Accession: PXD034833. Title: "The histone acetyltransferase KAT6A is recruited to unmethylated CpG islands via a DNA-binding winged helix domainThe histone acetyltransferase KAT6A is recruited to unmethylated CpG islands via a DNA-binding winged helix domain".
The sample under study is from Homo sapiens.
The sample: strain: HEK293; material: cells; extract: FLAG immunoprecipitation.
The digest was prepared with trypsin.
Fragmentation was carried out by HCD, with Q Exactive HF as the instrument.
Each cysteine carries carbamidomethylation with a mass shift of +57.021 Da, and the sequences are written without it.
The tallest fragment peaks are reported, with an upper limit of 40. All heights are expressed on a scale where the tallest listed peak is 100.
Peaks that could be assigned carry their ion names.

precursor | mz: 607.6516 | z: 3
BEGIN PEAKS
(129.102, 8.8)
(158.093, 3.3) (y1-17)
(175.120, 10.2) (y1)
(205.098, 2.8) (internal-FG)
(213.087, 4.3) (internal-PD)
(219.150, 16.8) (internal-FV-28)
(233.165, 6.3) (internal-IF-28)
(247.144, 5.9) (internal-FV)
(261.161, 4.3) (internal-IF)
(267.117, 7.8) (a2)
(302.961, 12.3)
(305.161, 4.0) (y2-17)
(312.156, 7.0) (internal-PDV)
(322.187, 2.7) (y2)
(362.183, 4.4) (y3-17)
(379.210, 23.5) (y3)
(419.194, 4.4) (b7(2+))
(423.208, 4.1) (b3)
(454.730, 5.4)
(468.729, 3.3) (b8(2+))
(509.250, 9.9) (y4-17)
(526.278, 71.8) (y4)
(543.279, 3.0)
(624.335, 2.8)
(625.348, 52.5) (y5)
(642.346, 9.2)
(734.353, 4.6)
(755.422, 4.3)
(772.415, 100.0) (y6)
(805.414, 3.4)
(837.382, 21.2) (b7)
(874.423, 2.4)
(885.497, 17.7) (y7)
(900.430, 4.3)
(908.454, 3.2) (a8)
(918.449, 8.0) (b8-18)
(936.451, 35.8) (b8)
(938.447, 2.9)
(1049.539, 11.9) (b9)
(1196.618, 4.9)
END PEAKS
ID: MYKTTPDVIFVFGFR - firm, 99%
Modifications: none | Error: -0.1 ppm | Share of listed intensity explained: 87% | Bonds covered: 9 of 14 | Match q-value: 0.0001 | Protein: Small ribosomal subunit protein eS24 (RPS24, P62847) | Organism: Homo sapiens | Neutral mass: 1819.933 Da